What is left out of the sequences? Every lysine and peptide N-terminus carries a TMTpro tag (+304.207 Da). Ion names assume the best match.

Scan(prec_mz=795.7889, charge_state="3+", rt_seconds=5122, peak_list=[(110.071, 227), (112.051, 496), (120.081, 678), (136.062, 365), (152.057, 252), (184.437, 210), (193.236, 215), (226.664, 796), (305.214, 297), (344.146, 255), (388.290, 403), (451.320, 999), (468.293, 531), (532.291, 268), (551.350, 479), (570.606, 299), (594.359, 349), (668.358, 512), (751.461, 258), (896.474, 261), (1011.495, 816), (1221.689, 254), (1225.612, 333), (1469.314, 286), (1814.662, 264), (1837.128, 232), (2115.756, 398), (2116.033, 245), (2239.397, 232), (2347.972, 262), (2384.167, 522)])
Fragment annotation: 451.320 y1, 751.461 y4, 468.293 y6++, 668.358 b3, 896.474 b5, 1011.495 b6, 344.146 int(LDD), 120.081 immonium F, 305.214 cleaved tag
Call: ESFLDDVNLILANSVK
ID confidence: 0.90
PTMs: only the fixed ones | Cleavages seen: 6 of 15 | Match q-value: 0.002 | Observed mass: 2384.345 Da | Residues whose order the peaks leave open: E1-F3, L4-D5, V7-I10, L11-A12, N13-V15

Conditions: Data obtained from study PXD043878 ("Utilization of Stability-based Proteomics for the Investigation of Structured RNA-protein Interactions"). Origin (species): Homo sapiens. Experimental condition: strain: LNCaP; material: nuclear lysate. Proteins were digested with trypsin. Instrument = Orbitrap Exploris 480; fragmentation = HCD.